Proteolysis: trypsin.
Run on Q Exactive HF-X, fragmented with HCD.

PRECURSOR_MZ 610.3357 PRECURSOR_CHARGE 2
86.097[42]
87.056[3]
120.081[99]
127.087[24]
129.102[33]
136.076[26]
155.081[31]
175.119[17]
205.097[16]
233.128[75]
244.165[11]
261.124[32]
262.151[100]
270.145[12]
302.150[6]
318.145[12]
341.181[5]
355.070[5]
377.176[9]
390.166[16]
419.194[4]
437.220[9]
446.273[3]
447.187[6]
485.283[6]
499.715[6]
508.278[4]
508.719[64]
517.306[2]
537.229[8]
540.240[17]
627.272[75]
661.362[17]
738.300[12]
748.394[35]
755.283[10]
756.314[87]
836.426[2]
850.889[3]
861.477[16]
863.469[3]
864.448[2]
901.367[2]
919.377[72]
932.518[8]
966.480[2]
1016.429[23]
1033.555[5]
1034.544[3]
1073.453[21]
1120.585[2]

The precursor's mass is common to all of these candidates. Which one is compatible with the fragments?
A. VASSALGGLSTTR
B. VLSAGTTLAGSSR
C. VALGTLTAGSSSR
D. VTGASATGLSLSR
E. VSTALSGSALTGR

VSTALSGSALTGR, candidate E. The counts of b and y ions that match are 2 for A, 3 for B, 3 for C, 3 for D and 9 for E.

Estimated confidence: 99%
Marked peaks: imm(L/I) (86.097); y1 (175.119); b3-H2O (270.145); b4-H2O (341.181); y4 (446.273); y11-H2O++ (508.278); y5 (517.306); y7 (661.362); y8 (748.394); y9 (861.477); y10 (932.518); y11 (1033.555); y12 (1120.585)
Another precursor seems to contribute: FGPYESYDSR [z=2] - b2 (205.097); y2 (262.151); b3 (302.150); y3 (377.176); y4 (540.240); y5 (627.272); y6 (756.314); y7 (919.377); y8 (1016.429); y9 (1073.453)